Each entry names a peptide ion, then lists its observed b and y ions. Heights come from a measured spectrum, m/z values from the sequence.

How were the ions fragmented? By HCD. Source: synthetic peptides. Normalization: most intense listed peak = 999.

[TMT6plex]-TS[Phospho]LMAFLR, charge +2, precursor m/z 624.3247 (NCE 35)
(175.119 999) y1|(288.203 120) y2|(331.218 300) b1|(435.271 220) y3|(498.216 180) b2|(506.309 310) y4|
(611.300 70) b3|(637.349 270) y5|(742.341 260) b4|(750.433 599) y6|(813.378 310) b5|(960.446 210) b6|
(1073.530 90) b7

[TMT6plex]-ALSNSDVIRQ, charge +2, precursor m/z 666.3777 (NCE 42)
(147.076 90) y1|(301.207 460) b1|(303.178 110) y2|(414.291 270) b2|(416.262 50) y3|(501.323 140) b3|
(515.330 490) y4|(593.343 120) b9^2|(615.366 100) b4|(702.398 60) b5|(817.425 999) b6|(831.432 50) y7|
(916.494 260) b7|(918.464 130) y8|(1029.578 110) b8|(1031.548 140) y9

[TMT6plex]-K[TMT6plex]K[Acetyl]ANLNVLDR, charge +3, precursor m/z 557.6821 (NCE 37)
(175.119 989) y1|(290.146 60) y2|(294.218 80) b1^2|(379.270 130) b2^2|(403.230 30) y3|(414.789 150) b3^2|
(471.810 440) b4^2|(502.298 40) y4|(528.352 260) b5^2|(585.374 999) b6^2|(587.428 30) b1|(616.341 120) y5|
(634.908 460) b7^2|(691.450 80) b8^2|(729.425 70) y6|(748.964 599) b9^2|(843.468 110) y7|(914.505 80) y8|
(1084.611 70) y9

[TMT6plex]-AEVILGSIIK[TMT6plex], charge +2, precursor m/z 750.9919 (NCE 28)
(301.207 280) b1|(376.276 779) y1|(430.250 549) b2|(489.360 589) y2|(529.318 669) b3|(602.444 160) y3|
(642.402 879) b4|(689.476 270) y4|(746.497 999) y5|(755.486 809) b5|(812.508 220) b6|(859.581 559) y6|
(899.540 170) b7|(972.665 310) y7|(1012.624 130) b8|(1071.734 160) y8|(1125.708 220) b9|(1200.776 110) y9

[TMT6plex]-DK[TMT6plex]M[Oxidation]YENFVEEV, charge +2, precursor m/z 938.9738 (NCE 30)
(118.086 70) y1|(247.129 40) y2|(345.197 240) b1|(376.171 40) y3|(571.302 140) b5^2|(628.323 549) b6^2|
(701.857 999) b7^2|(751.392 679) b8^2|(815.913 719) b9^2|(880.434 519) b10^2|(1012.554 20) b4|(1141.596 30) b5|
(1255.639 40) b6|(1402.708 30) b7|(1501.776 20) b8

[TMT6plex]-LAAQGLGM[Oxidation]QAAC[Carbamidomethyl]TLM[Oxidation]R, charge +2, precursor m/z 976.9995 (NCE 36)
(175.119 300) y1|(322.154 20) y2|(343.254 909) b1|(414.291 999) b2|(435.238 50) y3|(485.328 749) b3|
(536.286 30) y4|(613.387 739) b4|(670.409 519) b5|(696.317 40) y5|(767.354 50) y6|(783.493 539) b6|
(838.391 40) y7|(840.514 400) b7|(966.450 40) y8|(987.549 70) b8|(1115.608 60) b9|(1186.645 70) b10|
(1257.682 120) b11

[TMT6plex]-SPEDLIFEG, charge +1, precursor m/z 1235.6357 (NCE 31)
(317.202 300) b1|(543.298 110) b3|(658.325 999) b4|(771.409 619) b5|(884.493 440) b6|(919.441 30) y8|
(1031.561 160) b7|(1160.604 110) b8

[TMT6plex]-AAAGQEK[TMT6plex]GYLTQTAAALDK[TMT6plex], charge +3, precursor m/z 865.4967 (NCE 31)
(301.207 170) b1|(372.244 160) b2|(376.276 999) y1|(443.282 130) b3|(491.303 300) y2|(500.303 40) b4|
(557.835 180) b7^2|(586.345 110) b8^2|(604.387 330) y3|(628.362 70) b5|(667.877 450) b9^2|(675.424 420) y4|
(724.419 599) b10^2|(746.461 420) y5|(757.404 160) b6|(774.943 400) b11^2|(817.498 380) y6|(838.972 549) b12^2|
(889.496 500) b13^2|(918.546 380) y7|(919.543 320) y13^2|(925.015 539) b14^2|(960.533 599) b15^2|(984.064 70) y14^2|
(996.052 440) b16^2|(1046.604 220) y8|(1048.094 30) y15^2|(1052.594 200) b17^2|(1076.604 180) y16^2|(1110.107 609) b18^2|
(1112.123 110) y17^2|(1114.662 40) b7|(1147.652 490) y9|(1260.736 120) y10|(1334.747 30) b9|(1423.799 30) y11|
(1447.831 60) b10|(1480.821 60) y12|(1548.879 30) b11

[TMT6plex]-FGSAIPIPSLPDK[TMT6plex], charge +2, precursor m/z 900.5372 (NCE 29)
(376.276 280) y1|(377.239 50) b1|(434.260 30) b2|(443.266 20) y6^2|(521.292 60) b3|(588.355 330) y3|
(592.329 270) b4|(701.440 40) y4|(705.413 999) b5|(788.472 20) y5|(802.466 30) b6|(885.524 539) y6|
(915.550 370) b7|(998.608 20) y7|(1095.661 749) y8|(1099.635 20) b9|(1208.745 60) y9|(1212.719 100) b10|
(1279.782 10) y10|(1366.814 10) y11|(1423.836 30) y12|(1424.799 100) b12

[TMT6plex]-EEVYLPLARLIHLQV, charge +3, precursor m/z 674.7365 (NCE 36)
(118.086 20) y1|(246.145 80) y2|(359.213 50) b1|(488.255 110) b2|(496.288 40) y4|(580.369 20) y10^2|
(587.324 310) b3|(650.877 150) b9^2|(707.419 240) b10^2|(763.961 789) b11^2|(832.498 999) y14^2|(863.471 210) b5|
(889.032 190) b13^2|(949.594 30) y8|(1062.678 30) y9|(1073.608 10) b7|(1159.731 150) y10|(1526.914 20) b11